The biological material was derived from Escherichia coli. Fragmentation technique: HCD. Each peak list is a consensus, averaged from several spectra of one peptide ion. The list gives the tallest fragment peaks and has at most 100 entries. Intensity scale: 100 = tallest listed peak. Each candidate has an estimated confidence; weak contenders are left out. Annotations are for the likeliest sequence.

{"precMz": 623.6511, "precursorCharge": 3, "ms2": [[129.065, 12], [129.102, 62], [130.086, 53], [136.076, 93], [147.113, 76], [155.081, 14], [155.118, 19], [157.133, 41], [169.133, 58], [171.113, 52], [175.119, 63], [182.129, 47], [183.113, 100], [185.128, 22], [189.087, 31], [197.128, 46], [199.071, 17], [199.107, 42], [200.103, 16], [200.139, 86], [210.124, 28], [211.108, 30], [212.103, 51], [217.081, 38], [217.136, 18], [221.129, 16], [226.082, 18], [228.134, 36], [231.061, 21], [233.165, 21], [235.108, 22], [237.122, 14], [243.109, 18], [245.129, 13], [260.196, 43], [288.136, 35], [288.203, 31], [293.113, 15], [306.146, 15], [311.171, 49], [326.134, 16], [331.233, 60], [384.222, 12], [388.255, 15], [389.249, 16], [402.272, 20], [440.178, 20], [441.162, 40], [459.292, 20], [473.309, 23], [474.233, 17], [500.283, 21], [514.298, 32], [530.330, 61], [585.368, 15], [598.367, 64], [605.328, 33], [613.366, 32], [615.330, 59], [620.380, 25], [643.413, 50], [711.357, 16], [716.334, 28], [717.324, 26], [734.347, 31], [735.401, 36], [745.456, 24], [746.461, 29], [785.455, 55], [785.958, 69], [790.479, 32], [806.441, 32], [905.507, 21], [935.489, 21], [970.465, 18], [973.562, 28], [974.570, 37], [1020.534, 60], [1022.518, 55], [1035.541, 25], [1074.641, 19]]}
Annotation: y1 at 147.113, y2 at 260.196, y3 at 331.233, y4 at 402.272, y5 at 473.309, y6 at 620.380, y7 at 735.401, y8 at 806.441, y9 at 935.489, y10 at 1022.518, b2 at 228.134, b6 at 734.347, y1-H2O at 129.102, y1-NH3 at 130.086, b2-H2O at 210.124, b2-NH3 at 211.108, b3-H2O at 311.171, b4-H2O at 474.233, b6-H2O at 716.334, b6-NH3 at 717.324, a2 at 200.139, immonium Y at 136.076
Proposed peptide: QVTYQNLSEADFAAALK [99%]
PTMs: none
Molecular formula: C83H129N21O28
Calculated mass: 1867.9316 Da
Bond coverage: 12 of 16
Protein match: Quinone oxidoreductase 2 (qorB, P39315)
Protein positions: 216-232
Organism: Escherichia coli
Order not fixed by the main ion series: Q1-V2, T3-N6